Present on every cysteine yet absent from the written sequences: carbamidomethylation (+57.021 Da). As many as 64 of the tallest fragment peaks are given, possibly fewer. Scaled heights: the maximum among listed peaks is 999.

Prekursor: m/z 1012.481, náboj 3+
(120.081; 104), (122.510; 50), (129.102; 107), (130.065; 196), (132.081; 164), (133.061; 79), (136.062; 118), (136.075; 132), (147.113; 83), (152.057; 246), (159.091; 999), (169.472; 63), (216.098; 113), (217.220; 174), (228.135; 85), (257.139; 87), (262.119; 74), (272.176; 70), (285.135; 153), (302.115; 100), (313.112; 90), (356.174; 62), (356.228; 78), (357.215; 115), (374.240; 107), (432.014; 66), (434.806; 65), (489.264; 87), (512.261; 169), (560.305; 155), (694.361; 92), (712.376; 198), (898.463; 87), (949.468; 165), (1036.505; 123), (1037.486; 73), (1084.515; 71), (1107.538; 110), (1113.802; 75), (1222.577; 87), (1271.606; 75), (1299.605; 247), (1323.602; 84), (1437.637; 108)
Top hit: HFAGVSLWDASGAWLNTDASGANFADQVK
Confidence in the match: 99%
PTMs: none; Calculated mass: 3034.4209 Da; Bond coverage: 17 of 28; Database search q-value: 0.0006; Source protein: chitinase (FOB60_004220, A0A8X7NJ81); Protein's organism: Candida parapsilosis; Neutral mass: 3034.421 Da; Stretches of unproven order: H1-F2, G4-V5, S6-L7, D9-A10, S11-A13, W14-L15, G21-F24, Q27-V28
Annotation:
(120.081; 104) [imm(F)], (122.510; 50) [unassigned], (129.102; 107) [y1-H2O], (130.065; 196) [unassigned], (132.081; 164) [unassigned], (133.061; 79) [unassigned], (136.062; 118) [unassigned], (136.075; 132) [unassigned], (147.113; 83) [y1], (152.057; 246) [unassigned], (159.091; 999) [imm(W)], (169.472; 63) [unassigned], (216.098; 113) [internal NT], (217.220; 174) [unassigned], (228.135; 85) [internal LN], (257.139; 87) [a2], (262.119; 74) [internal NF], (272.176; 70) [unassigned], (285.135; 153) [b2], (302.115; 100) [internal WD], (313.112; 90) [unassigned], (356.174; 62) [b3], (356.228; 78) [y3-H2O], (357.215; 115) [y3-NH3], (374.240; 107) [y3], (432.014; 66) [unassigned], (434.806; 65) [unassigned], (489.264; 87) [y4], (512.261; 169) [b5], (560.305; 155) [y5], (694.361; 92) [b7-H2O], (712.376; 198) [b7], (898.463; 87) [b8], (949.468; 165) [y9], (1036.505; 123) [y10], (1037.486; 73) [unassigned], (1084.515; 71) [b10], (1107.538; 110) [y11], (1113.802; 75) [unassigned], (1222.577; 87) [y12], (1271.606; 75) [a13], (1299.605; 247) [b13], (1323.602; 84) [y13], (1437.637; 108) [y14]

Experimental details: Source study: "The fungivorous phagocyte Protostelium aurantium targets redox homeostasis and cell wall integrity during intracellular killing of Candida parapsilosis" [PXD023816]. The study covers Lodderomyces parapsilosis and Planoprotostelium fungivorum. Amoebae sonicated; granule-enriched pellet extracted with 2% acetic acid, concentrated (10 kDa filter), reduced, alkylated, precipitated, trypsin/LysC digested; nano-LC (Acclaim PepMap C18, 50 cm) on Q Exactive HF, positive mode, data-dependent Top15 HCD. Conditions of this sample: material: amoeba trophozoite cytoplasmic granules; medium: 2 mM phosphate buffer with Candida parapsilosis as food; extract: 2% acetic acid extract of membrane pellet, 10 kDa concentrated. Protein cleavage by trypsin. Acquisition instrument: Q Exactive HF.